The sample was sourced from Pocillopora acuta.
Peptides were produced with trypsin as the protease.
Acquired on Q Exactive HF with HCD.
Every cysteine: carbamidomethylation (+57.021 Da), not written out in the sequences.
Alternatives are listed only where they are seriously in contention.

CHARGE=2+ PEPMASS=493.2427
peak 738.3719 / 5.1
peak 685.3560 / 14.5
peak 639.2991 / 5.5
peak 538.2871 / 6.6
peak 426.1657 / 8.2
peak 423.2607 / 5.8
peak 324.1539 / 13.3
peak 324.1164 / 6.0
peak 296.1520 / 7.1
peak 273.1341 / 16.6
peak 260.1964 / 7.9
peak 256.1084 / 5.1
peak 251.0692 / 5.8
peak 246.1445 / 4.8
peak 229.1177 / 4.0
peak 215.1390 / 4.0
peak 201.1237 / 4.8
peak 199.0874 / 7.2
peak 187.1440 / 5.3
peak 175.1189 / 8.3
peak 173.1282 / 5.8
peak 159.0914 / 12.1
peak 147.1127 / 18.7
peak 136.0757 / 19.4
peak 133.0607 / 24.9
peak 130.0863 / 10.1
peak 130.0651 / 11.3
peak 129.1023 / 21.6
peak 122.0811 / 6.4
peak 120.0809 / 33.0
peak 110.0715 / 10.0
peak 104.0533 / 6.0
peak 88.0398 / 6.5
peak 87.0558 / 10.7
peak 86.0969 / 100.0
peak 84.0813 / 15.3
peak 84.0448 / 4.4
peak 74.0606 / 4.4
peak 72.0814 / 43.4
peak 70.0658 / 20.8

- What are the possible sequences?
  NWFDYIK
Chance of being right: 99%

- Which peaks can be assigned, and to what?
  84.0813 (imm(K-NH3)), 86.0969 (imm(L/I)), 87.0558 (a1), 88.0398 (imm(D)), 120.0809 (imm(F)), 129.1023 (y1-H2O), 130.0863 (y1-NH3), 136.0757 (imm(Y)), 147.1127 (y1), 159.0914 (imm(W)), 260.1964 (y2), 273.1341 (a2), 423.2607 (y3), 426.1657 (internal-FDY), 538.2871 (y4), 685.3560 (y5)